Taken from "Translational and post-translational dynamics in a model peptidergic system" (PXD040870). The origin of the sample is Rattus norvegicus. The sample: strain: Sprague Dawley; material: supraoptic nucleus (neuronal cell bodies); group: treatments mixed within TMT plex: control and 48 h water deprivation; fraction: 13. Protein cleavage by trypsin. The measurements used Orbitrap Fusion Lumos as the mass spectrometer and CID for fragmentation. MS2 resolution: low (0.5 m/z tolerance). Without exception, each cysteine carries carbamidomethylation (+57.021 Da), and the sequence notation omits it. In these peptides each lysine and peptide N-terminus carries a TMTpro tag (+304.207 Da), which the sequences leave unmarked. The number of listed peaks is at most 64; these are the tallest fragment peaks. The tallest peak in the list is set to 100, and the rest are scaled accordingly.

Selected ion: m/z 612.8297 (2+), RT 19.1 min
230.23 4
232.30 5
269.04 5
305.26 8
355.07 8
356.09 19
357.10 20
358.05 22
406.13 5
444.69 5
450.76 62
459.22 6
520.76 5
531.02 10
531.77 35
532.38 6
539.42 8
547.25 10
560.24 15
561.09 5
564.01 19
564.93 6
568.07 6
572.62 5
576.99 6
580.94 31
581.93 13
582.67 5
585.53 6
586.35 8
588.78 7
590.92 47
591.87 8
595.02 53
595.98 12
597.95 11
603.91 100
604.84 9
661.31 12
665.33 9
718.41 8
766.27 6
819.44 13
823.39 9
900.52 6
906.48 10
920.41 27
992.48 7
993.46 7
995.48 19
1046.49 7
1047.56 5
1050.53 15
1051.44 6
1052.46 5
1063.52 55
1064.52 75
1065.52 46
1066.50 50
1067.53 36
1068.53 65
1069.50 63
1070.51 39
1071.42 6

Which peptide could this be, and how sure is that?
PGTTGTSSGR (prob. 99%)

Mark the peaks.
406.13 = y4 | 564.01 = y6 | 665.33 = y7 | 766.27 = y8 | 823.39 = y9 | 459.22 = b2 | 560.24 = b3 | 661.31 = b4 | 718.41 = b5 | 819.44 = b6 | 906.48 = b7 | 993.46 = b8 | 1050.53 = b9 | 547.25 = y6-NH3 | 532.38 = a3 | 603.91 = precursor-H2O^2+ | 561.09 = b3 isotope | 564.93 = y6 isotope | 1051.44 = b9 isotope

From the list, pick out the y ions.
y4, y6, y7, y8 and y9.

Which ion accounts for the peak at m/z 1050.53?
The peak at m/z 1050.53 comes from b9, that is, the first 9 residues (PGTTGTSSG), charge 1+.

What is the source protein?
Vinexin (Sorbs3, A6HTJ5), residues 245 to 254.